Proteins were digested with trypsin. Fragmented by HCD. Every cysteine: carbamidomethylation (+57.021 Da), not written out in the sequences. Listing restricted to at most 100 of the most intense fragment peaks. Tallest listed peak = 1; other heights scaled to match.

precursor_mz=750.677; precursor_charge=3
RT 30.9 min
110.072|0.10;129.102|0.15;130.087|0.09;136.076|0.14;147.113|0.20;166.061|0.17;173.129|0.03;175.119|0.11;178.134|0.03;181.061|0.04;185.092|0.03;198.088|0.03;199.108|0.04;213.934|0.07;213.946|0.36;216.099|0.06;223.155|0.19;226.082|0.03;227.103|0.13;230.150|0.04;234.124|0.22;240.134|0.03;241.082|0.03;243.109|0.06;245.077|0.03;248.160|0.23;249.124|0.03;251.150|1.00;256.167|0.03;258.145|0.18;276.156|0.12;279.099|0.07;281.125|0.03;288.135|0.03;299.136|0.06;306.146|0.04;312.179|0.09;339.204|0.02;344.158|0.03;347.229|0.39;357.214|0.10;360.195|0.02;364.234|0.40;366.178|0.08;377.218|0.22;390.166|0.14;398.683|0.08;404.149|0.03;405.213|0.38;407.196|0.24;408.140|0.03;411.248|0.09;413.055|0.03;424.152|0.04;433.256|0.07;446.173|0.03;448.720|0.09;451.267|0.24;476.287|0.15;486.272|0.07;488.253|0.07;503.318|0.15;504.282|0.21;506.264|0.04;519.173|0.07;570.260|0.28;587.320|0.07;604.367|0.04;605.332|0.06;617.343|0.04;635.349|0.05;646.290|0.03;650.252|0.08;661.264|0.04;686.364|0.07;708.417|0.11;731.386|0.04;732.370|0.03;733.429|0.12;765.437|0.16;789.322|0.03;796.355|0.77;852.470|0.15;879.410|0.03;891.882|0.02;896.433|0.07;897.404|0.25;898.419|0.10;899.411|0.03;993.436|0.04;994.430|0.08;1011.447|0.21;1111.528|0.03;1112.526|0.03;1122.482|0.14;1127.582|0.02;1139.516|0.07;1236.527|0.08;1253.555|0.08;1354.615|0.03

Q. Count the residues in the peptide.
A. It has 19 residues.

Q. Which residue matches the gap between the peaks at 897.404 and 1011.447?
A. Observed difference: 114.043. Matching residue: asparagine (N). Residue mass: 114.043.

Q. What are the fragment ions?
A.
110.07 → Imm-H
129.10 → y1-H2O
130.09 → y1-NH3
136.08 → Imm-Y
147.11 → y1
185.09 → internal SP
198.09 → internal TN-H2O
199.11 → internal TP
216.10 → internal TN
223.16 → a2
227.10 → internal PE
243.11 → internal NQ
251.15 → b2
258.15 → y2-H2O
276.16 → y2
281.13 → internal PSN-H2O
299.14 → internal PSN
344.16 → internal TNQ
364.23 → b3
390.17 → y3-NH3
398.68 → y6²⁺
407.20 → y3
424.15 → internal EYM
433.26 → b4-H2O
446.17 → internal PSNM(+15.99)
448.72 → b8²⁺
451.27 → b4
570.26 → y4
617.34 → b6-H2O
635.35 → b6
650.25 → internal PEYME
661.26 → internal PSNM(+15.99)TN
731.39 → b7-H2O
732.37 → b7-NH3
796.36 → y6
879.41 → b8-NH3
896.43 → b8
897.40 → y7
993.44 → y8-H2O
994.43 → y8-NH3
1011.45 → y8
1111.53 → b10
1112.53 → b10 13C
1122.48 → y9-NH3
1139.52 → y9
1236.53 → y10-NH3
1253.56 → y10

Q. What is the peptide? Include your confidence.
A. LHISPSNM(+15.99)TNQNTPEYMEK [very high]

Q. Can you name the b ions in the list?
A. b2, b3, b4, b6, b8 and b10.